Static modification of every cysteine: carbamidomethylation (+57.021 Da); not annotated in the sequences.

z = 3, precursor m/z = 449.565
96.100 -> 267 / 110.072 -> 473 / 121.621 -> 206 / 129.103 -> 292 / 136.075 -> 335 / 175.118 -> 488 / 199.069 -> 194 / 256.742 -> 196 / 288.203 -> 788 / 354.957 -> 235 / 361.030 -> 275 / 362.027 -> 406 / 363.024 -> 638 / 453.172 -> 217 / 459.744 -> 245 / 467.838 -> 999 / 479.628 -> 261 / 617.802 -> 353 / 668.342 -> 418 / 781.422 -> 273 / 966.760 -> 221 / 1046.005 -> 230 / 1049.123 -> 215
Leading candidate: LADEHLQHDLR (0.99)
Mods: none
Elemental formula: C57H91N19O19
Calculated mass: 1345.6739 Da
Explained intensity: 35%
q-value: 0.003
From protein: Uncharacterized protein (ASPBRDRAFT_25073, A0A1L9V0E2)
Protein's organism: Aspergillus brasiliensis
Ion assignments: {"imm H": 110.072, "y1": 175.118, "y2": 288.203, "int. ADEH": 453.172, "y7++": 459.744, "y5": 668.342, "y6": 781.422}

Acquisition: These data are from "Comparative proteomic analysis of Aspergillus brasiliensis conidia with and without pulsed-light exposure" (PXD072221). The sample was obtained from Aspergillus brasiliensis CBS 101740. Recorded for this sample: strain: CBS 101740; material: conidia; treatment: pulsed light; dose: 1.24 J/cm2. Protease: trypsin. Recorded on Q Exactive HF.